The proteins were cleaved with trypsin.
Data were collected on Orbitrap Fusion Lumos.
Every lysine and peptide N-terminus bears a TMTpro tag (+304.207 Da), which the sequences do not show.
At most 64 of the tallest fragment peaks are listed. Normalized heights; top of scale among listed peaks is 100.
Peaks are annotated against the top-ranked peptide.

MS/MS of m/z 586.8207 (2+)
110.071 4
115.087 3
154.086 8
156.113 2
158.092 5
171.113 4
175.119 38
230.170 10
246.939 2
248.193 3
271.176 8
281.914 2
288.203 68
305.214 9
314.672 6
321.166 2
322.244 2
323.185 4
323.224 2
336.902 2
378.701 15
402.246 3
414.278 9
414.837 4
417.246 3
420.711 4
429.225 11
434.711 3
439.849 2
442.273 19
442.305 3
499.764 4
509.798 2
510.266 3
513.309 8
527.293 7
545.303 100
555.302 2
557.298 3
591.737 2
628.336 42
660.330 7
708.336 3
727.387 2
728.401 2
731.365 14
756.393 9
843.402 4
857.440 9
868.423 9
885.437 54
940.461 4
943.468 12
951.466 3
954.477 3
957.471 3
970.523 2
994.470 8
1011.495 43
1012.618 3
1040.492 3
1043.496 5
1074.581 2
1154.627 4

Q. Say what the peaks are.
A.
imm. H: 110.071
y_1-NH3: 158.092
y_1: 175.119
y_2-NH3: 271.176
y_2: 288.203
tag ion: 305.214
b_4^2+: 378.701
a_1: 414.278
y_3: 417.246
b_5-NH3^2+: 434.711
b_1: 442.273
b_6^2+: 499.764
b_2: 513.309
y_4-H2O: 527.293
y_4: 545.303
b_3: 628.336
y_5: 660.330
a_4: 728.401
y_6: 731.365
b_4: 756.393
a_5: 857.440
b_5: 885.437

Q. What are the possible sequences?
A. HADQEIR 0.99

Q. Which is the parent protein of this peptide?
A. Major vault protein (Mvp, Q9EQK5), residues 85 to 91.